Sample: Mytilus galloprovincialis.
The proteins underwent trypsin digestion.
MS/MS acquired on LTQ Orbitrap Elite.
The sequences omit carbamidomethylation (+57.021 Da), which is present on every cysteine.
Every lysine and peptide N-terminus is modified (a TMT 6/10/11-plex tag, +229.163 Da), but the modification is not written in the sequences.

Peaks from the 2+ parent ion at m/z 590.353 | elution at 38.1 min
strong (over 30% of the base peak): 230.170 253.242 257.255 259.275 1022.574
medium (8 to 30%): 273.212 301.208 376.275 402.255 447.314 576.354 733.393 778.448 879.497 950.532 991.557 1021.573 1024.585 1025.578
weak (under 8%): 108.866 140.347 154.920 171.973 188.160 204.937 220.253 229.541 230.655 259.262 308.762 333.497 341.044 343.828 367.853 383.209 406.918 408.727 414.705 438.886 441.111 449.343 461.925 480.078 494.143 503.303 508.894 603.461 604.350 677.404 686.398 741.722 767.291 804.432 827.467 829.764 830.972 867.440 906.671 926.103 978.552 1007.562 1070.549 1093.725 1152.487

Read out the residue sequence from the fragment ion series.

The precursor at m/z 590.353 with charge 2+ has a neutral mass of 1178.691 Da.

The y ions, taken from the C-terminus, build up from water plus a proton (19.018):
y1 376.275: +357.257 = K(+229.16)
y2 447.314: +71.039 = A
y3 576.354: +129.040 = E
y4 677.404: +101.050 = T
y5 778.448: +101.044 = T
y6 879.497: +101.049 = T
Gap between the last y ion and the whole peptide (MH+): 300.20 = A with the terminal +229.16

With a proton (1.007) as the starting point, the b ladder from the N-terminus reads:
b1 301.208: +300.201 = A with the terminal +229.16
b2 402.255: +101.047 = T
b3 503.303: +101.048 = T
b4 604.350: +101.047 = T
b5 733.393: +129.043 = E
b6 804.432: +71.039 = A
Step from the last b ion to MH+ less water: 357.26 = K(+229.16)

Result: ATTTEAK, 1178.691 Da (calculated).

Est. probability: 99%
Explained peaks:
ion	m/z
whole tag	230.170
a(1)	273.212
b(1)	301.208
y(1)	376.275
b(2)	402.255
y(2)	447.314
b(3)	503.303
y(3)	576.354
b(4)	604.350
y(4)	677.404
b(5)	733.393
y(5)	778.448
b(6)	804.432
y(6)	879.497